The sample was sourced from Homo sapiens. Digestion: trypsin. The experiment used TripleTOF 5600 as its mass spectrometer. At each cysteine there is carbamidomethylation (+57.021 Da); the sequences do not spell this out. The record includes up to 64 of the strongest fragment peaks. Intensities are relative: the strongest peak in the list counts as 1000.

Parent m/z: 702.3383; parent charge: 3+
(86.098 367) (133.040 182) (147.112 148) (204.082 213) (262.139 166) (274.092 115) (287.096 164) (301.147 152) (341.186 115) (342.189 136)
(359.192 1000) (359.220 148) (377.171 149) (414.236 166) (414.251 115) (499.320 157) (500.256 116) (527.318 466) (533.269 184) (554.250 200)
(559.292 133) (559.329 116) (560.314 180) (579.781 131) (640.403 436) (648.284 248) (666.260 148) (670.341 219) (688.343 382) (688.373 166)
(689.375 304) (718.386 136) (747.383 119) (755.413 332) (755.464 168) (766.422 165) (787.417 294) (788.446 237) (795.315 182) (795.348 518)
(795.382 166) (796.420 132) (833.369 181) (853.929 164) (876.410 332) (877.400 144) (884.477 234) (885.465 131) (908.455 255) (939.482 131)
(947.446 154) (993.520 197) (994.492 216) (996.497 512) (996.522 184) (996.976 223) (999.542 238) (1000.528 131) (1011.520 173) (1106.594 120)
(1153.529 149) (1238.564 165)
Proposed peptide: KGDILLDENCCVESLPDK
Posterior probability: 99%
Modified residues: only the fixed ones; Molecular formula: C87H145N23O33S2; Mass error: +5.4 ppm; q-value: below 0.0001; Protein match: Switch-associated protein 70 (SWAP70, Q9UH65); Location: 251-268
Marked peaks:
y1 +K 147.112
y2 +D 262.139
y3 +P 359.192
y6 +ESL 688.343
y7 +V 787.417
y8 +C 947.446
y9²⁺ +C 554.250
b3 +KGD 301.147
b4 +I 414.236
b5 +L 527.318
b6 +L 640.403
b8 +DE 884.477
b10²⁺ +NC 579.781
y3-H2O 341.186
y6-H2O 670.341
a5 499.320
immonium L/I 86.098